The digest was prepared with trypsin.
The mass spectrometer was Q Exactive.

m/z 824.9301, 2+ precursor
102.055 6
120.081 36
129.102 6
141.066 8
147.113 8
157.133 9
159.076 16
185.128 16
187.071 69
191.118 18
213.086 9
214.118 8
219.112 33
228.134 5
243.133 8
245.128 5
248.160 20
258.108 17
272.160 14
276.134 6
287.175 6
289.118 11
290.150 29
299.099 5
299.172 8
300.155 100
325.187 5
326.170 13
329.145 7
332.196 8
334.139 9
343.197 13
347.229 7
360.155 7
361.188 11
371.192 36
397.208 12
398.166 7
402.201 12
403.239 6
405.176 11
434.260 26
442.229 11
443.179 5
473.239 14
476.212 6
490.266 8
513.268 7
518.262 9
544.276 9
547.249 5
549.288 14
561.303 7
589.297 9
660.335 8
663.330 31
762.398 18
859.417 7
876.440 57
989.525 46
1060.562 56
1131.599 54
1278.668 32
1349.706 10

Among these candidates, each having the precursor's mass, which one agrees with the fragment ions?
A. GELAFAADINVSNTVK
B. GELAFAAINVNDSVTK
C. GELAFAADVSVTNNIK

B

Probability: 0.99
Annotated peaks:
y1+	147.113
y2+	248.160
y3+	347.229
y4+	434.260
y5+	549.288
y6+	663.330
y7+	762.398
y8+	876.440
y9+	989.525
y10+	1060.562
y11+	1131.599
y12+	1278.668
y13+	1349.706
b2+	187.071
b3+	300.155
b4+	371.192
b5+	518.262
b6+	589.297
b7+	660.335
y1-H2O+	129.102
y8-NH3+	859.417
a2+	159.076
a3+	272.160
a4+	343.197
a5+	490.266
a6+	561.303
internal-LA-CO	157.133
internal-LA	185.128
internal-AF-CO	191.118
internal-NV	214.118
internal-AF	219.112
internal-IN	228.134
internal-EL	243.133
internal-AFA	290.150
internal-AIN	299.172
internal-VND	329.145
internal-LAF	332.196
internal-AFAA	361.188
immonium E	102.055
immonium F	120.081